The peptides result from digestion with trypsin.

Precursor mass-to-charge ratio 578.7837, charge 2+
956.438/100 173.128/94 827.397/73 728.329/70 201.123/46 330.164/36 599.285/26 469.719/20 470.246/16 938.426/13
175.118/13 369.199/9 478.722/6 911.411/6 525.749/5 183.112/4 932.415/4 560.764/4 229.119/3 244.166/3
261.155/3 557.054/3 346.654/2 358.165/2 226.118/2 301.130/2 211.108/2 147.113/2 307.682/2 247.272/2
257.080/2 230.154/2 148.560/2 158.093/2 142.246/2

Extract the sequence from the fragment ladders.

Precursor: m/z 578.7837; charge: 2+; neutral mass: 1155.553 Da.

Series: y; read from: C-terminus; start: water plus a proton (19.018):
y1 175.118: +156.100 = R
y3 369.199: +194.081 = maybe G + H; order not shown
y4 470.246: +101.047 = T
y5 599.285: +129.039 = E
y6 728.329: +129.044 = E
y7 827.397: +99.068 = V
y8 956.438: +129.041 = E
Subtract the last y ion from the whole peptide (MH+): 200.12 = maybe L/I + S, or T + V; order not shown

Stepping through the b ions from the N-terminus, beginning from a proton (1.007):
b2 201.123: +200.116 = maybe L/I + S, or T + V; order not shown
b3 330.164: +129.041 = E

Partial sequence: <200.116>EVEET<194.081>R.

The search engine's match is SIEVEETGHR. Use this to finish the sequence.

- SI: calculated 200.116, observed 200.116
- GH: calculated 194.080, observed 194.081
Calculated mass 1155.552 Da; observed 1155.553 Da.

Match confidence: high
Ion assignments:
* 956.438 = y8
* 173.128 = a2
* 827.397 = y7
* 728.329 = y6
* 201.123 = b2
* 330.164 = b3
* 599.285 = y5
* 469.719 = y8-H2O(2+)
* 470.246 = y4
* 938.426 = y8-H2O
* 175.118 = y1
* 369.199 = y3
* 478.722 = y8(2+)
* 183.112 = b2-H2O
* 229.119 = EV internal
* 211.108 = EV-H2O internal
* 158.093 = y1-NH3